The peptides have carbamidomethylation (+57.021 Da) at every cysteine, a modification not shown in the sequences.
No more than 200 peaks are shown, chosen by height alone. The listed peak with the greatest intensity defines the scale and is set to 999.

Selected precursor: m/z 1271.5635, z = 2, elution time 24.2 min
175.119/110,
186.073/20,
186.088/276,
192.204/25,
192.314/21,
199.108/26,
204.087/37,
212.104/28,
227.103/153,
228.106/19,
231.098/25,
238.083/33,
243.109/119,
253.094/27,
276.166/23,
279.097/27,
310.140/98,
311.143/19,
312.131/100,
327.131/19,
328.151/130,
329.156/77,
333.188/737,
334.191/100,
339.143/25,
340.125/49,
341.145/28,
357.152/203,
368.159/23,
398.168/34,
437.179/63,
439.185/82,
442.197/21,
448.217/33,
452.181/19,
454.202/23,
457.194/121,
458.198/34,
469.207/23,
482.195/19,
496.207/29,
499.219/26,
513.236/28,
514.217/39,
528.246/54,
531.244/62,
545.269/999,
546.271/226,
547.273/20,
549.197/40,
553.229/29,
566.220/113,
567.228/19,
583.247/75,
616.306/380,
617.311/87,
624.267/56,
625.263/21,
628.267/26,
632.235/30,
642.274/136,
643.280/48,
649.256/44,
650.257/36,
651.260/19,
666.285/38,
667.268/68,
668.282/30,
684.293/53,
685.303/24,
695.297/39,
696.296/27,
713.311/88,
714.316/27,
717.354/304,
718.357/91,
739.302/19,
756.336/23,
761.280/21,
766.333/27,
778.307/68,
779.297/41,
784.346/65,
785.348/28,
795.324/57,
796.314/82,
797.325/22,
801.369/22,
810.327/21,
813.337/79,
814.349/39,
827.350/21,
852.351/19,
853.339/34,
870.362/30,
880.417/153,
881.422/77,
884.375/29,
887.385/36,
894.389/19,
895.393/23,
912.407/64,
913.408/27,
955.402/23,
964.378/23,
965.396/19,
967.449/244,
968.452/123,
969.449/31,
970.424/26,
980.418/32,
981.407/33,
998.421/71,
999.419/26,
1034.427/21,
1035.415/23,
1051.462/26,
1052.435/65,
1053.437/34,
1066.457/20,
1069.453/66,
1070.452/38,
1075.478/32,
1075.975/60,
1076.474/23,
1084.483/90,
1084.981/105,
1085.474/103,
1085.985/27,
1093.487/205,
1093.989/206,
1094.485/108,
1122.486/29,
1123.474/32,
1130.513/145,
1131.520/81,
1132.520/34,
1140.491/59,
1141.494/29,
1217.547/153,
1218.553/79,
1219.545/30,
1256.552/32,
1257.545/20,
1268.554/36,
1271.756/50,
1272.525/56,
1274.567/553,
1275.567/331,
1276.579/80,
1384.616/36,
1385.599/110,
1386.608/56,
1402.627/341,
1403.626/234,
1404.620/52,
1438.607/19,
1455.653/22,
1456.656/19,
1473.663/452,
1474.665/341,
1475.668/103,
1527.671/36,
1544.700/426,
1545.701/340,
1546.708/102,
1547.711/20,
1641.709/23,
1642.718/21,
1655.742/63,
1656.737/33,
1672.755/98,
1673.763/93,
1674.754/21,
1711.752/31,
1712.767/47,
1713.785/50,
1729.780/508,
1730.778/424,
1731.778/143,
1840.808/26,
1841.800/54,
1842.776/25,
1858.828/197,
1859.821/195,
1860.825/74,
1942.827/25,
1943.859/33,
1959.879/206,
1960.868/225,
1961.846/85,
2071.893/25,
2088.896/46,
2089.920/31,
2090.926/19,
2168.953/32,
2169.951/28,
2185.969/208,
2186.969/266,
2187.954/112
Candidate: NAGNPETEGQAAQGSYSYTAPDGTR, almost certain, 99%
PTMs: none; Elemental formula: C104H156N32O43; Theoretical neutral mass: 2541.1004 Da; Intensity explained: 86%; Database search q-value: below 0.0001; Stretches of unproven order: N1-A2
Ion assignments:
m/z 175.119: y_1
m/z 186.088: b_2
m/z 199.108: int. PE-CO
m/z 212.104: int. NP
m/z 227.103: int. PE
m/z 228.106: int. PE M+1
m/z 231.098: int. ET
m/z 243.109: b_3
m/z 276.166: y_2
m/z 310.140: int. PET-H2O
m/z 311.143: int. PET-H2O M+1
m/z 328.151: int. PET
m/z 329.156: a_4
m/z 333.188: y_3
m/z 334.191: y_3 M+1
m/z 339.143: b_4-H2O
m/z 340.125: b_4-NH3
m/z 341.145: int. NPE
m/z 357.152: b_4
m/z 398.168: int. GNPE
m/z 437.179: b_5-NH3
m/z 442.197: int. NPET
m/z 448.217: y_4
m/z 454.202: b_5
m/z 457.194: int. PETE
m/z 458.198: int. PETE M+1
m/z 514.217: int. PETEG
m/z 528.246: y_5-NH3
m/z 545.269: y_5
m/z 546.271: y_5 M+1
m/z 547.273: y_5 M+2
m/z 566.220: b_6-NH3
m/z 567.228: b_6-NH3 M+1
m/z 583.247: b_6
m/z 616.306: y_6
m/z 617.311: y_6 M+1
m/z 642.274: int. PETEGQ
m/z 643.280: int. PETEGQ M+1
m/z 666.285: b_7-H2O
m/z 667.268: b_7-NH3
m/z 684.293: b_7
m/z 685.303: b_7 M+1
m/z 717.354: y_7
m/z 718.357: y_7 M+1
m/z 785.348: a_8
m/z 795.324: b_8-H2O
m/z 796.314: b_8-NH3
m/z 813.337: b_8
m/z 852.351: b_9-H2O
m/z 853.339: b_9-NH3
m/z 870.362: b_9
m/z 880.417: y_8
m/z 881.422: y_8 M+1
m/z 967.449: y_9
m/z 968.452: y_9 M+1
m/z 969.449: y_9 M+2
m/z 970.424: a_10
m/z 998.421: b_10
m/z 999.419: b_10 M+1
m/z 1052.435: b_11-NH3
m/z 1053.437: b_11-NH3 M+1
m/z 1069.453: b_11
m/z 1070.452: b_11 M+1
m/z 1084.483: y_21-H2O 2+
m/z 1084.981: y_21-H2O 2+ M+1
m/z 1085.474: y_21-H2O 2+ M+2
m/z 1085.985: y_21-H2O 2+ M+3
m/z 1093.487: y_21 2+
m/z 1093.989: y_21 2+ M+1
m/z 1094.485: y_21 2+ M+2
m/z 1122.486: b_12-H2O
m/z 1123.474: b_12-NH3
m/z 1130.513: y_10
m/z 1131.520: y_10 M+1
m/z 1132.520: y_10 M+2
m/z 1140.491: b_12
m/z 1141.494: b_12 M+1
m/z 1217.547: y_11
m/z 1218.553: y_11 M+1
m/z 1256.552: y_12-H2O
m/z 1257.545: y_12-H2O M+1
m/z 1268.554: b_13
m/z 1274.567: y_12
m/z 1275.567: y_12 M+1
m/z 1276.579: y_12 M+2
m/z 1384.616: y_13-H2O
m/z 1385.599: y_13-NH3
m/z 1386.608: y_13-NH3 M+1
m/z 1402.627: y_13
m/z 1403.626: y_13 M+1
m/z 1404.620: y_13 M+2
m/z 1455.653: y_14-H2O
m/z 1456.656: y_14-H2O M+1
m/z 1473.663: y_14
m/z 1474.665: y_14 M+1
m/z 1475.668: y_14 M+2
m/z 1527.671: y_15-NH3
m/z 1544.700: y_15
m/z 1545.701: y_15 M+1
m/z 1546.708: y_15 M+2
m/z 1547.711: y_15 M+3
m/z 1655.742: y_16-NH3
m/z 1656.737: y_16-NH3 M+1
m/z 1672.755: y_16
m/z 1673.763: y_16 M+1
m/z 1674.754: y_16 M+2
m/z 1712.767: y_17-NH3
m/z 1713.785: y_17-NH3 M+1
m/z 1729.780: y_17
m/z 1730.778: y_17 M+1
m/z 1731.778: y_17 M+2
m/z 1840.808: y_18-H2O
m/z 1841.800: y_18-NH3
m/z 1858.828: y_18
m/z 1859.821: y_18 M+1
m/z 1860.825: y_18 M+2
m/z 1959.879: y_19
m/z 1960.868: y_19 M+1
m/z 2071.893: y_20-NH3
m/z 2088.896: y_20
m/z 2168.953: y_21-NH3
m/z 2169.951: y_21-NH3 M+1
m/z 2185.969: y_21
m/z 2186.969: y_21 M+1
m/z 2187.954: y_21 M+2

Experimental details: The enzyme used for digestion was trypsin. Measured on Q Exactive HF.